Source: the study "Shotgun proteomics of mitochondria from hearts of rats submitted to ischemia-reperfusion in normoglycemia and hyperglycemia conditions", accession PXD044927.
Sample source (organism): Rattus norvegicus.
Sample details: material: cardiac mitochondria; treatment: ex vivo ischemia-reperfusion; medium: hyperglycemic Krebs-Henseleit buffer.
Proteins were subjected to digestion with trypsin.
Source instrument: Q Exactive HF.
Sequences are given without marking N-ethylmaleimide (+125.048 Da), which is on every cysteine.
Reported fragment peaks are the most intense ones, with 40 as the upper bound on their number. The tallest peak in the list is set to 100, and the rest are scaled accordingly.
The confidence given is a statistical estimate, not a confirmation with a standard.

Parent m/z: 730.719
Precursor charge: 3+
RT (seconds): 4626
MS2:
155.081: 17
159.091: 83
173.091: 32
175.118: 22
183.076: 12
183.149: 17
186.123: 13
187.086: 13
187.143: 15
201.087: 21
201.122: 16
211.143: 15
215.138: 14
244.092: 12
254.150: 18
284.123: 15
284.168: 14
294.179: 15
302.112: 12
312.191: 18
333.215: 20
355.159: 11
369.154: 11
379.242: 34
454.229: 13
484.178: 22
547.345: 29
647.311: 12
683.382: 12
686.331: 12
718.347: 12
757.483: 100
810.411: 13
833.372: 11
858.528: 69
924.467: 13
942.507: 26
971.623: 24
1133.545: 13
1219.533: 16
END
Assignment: EAWDAGKFANEITPITISVK (90%)
Elemental formula: C100H156N24O31 | Explained intensity: 70% | Backbone bonds with an ion: 6 of 19 | Organism: Rattus norvegicus | Neutral mass: 2189.135 Da | Residues the ladder does not order: E1-A2, W3-E11, P14-I15, T16-I17, S18-K20
Fragment ions:
* 333.215 = y3
* 547.345 = y5
* 757.483 = y7
* 379.242 = y7++
* 858.528 = y8
* 971.623 = y9
* 201.087 = b2
* 1219.533 = b11
* 215.138 = y4-NH3++
* 183.076 = b2-H2O
* 369.154 = b3-H2O
* 484.178 = b4-H2O
* 173.091 = a2
* 183.149 = internal-PI-CO
* 186.123 = internal-GK
* 201.122 = internal-IS
* 211.143 = internal-PI
* 244.092 = internal-NE
* 294.179 = internal-ITP-H2O
* 302.112 = internal-WD
* 312.191 = internal-ITP
* 159.091 = imm. W